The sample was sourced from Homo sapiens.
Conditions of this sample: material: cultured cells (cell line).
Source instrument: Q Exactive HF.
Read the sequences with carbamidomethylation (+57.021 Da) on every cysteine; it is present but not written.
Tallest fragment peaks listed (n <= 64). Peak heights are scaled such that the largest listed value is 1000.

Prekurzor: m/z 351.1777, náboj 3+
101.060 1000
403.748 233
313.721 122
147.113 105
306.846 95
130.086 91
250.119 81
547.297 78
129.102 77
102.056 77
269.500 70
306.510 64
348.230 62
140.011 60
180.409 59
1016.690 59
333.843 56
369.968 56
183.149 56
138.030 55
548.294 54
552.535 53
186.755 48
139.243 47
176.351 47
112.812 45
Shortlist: none found